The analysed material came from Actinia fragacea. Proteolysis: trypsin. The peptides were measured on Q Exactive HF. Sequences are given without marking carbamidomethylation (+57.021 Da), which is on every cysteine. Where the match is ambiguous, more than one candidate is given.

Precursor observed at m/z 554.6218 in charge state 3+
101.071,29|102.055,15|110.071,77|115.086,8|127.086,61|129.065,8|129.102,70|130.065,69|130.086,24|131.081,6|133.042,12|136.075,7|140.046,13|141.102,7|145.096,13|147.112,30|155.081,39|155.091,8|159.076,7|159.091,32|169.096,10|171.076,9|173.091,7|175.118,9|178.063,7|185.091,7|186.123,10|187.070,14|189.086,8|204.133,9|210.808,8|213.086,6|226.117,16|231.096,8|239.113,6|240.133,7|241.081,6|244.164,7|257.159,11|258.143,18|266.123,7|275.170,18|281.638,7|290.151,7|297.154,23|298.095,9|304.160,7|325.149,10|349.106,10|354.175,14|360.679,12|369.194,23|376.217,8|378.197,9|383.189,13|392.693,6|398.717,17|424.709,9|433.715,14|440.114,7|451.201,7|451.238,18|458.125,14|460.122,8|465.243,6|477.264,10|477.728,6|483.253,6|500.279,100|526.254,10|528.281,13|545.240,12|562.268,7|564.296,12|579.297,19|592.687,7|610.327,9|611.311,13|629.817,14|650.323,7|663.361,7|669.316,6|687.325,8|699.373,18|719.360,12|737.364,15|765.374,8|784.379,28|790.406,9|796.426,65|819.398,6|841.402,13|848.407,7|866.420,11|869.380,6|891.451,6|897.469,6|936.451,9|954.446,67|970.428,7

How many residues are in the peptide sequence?
14 residues long.

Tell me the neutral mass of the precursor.
It comes to 1660.844 Da, via (m/z − 1.00728) × 3.

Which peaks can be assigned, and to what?
m/z 500.279: y4
m/z 110.071: imm(H)
m/z 129.102: y1-18
m/z 796.426: y7
m/z 159.091: imm(W)
m/z 147.112: y1
m/z 101.071: imm(Q)
m/z 130.086: y1-17
m/z 297.154: b3-17
m/z 579.297: b5
m/z 451.238: b4
m/z 258.143: y2-17
m/z 275.170: y2
m/z 699.373: y6
m/z 398.717: y7^2
m/z 354.175: int QPQ
m/z 433.715: b7^2
m/z 383.189: b6^2
m/z 611.311: y5-17
m/z 257.159: y2-18
m/z 866.420: b7
m/z 169.096: b2-17
m/z 186.123: b2
m/z 424.709: b7-18^2
m/z 765.374: b6
m/z 562.268: b5-17
m/z 848.407: b7-18
m/z 650.323: int PAQPQQ
m/z 281.638: b5-17^2
m/z 290.151: b5^2
m/z 451.201: int GQHQ
m/z 897.469: y8
m/z 483.253: y4-17

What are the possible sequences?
{"KGQHQWTPAQPQQK": "high"}

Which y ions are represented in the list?
y1, y2, y4, y6, y7 and y8.

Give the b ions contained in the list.
b2, b4, b5, b6 and b7.

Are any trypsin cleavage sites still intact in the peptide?
1, on the C-terminal side of K1.